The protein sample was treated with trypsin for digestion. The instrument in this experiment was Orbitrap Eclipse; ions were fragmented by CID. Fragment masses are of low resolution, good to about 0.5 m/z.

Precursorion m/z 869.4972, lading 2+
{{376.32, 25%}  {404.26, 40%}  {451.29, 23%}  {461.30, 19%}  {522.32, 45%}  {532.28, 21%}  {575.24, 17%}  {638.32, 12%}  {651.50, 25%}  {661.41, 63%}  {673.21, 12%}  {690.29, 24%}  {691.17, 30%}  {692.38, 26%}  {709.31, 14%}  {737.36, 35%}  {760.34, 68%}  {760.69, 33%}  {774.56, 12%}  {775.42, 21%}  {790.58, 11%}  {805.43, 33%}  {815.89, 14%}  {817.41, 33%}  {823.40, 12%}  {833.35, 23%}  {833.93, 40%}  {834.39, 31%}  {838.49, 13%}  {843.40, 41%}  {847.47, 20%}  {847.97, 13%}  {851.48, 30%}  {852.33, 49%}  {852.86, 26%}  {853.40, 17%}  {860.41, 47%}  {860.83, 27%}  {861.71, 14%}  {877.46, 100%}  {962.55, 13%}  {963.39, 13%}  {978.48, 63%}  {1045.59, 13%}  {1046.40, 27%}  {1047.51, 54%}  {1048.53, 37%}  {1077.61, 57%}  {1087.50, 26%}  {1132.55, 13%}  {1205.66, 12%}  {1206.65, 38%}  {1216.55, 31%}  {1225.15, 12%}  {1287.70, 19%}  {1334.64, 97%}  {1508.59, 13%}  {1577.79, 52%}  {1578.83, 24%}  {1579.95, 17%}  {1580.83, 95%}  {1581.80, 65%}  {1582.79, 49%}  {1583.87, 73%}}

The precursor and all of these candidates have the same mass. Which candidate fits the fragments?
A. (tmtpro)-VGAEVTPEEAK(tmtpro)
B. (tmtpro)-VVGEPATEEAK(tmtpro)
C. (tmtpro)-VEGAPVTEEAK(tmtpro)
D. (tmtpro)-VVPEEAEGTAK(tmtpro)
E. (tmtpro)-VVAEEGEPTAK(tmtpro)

Select A ((tmtpro)-VGAEVTPEEAK(tmtpro)). The b and y ions that match come to 17 for A, 8 for B, 12 for C, 6 for D and 6 for E.

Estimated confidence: 99%
Fragment annotation: 376.32 [a1], 404.26 [b1], 451.29 [y1], 461.30 [b2], 522.32 [y2], 532.28 [b3], 651.50 [y3], 661.41 [b4], 760.34 [b5], 860.41 [prec-H2O(2+)], 877.46 [y5], 978.48 [y6], 1077.61 [y7], 1087.50 [b8], 1206.65 [y8], 1216.55 [b9], 1287.70 [b10], 1334.64 [y10]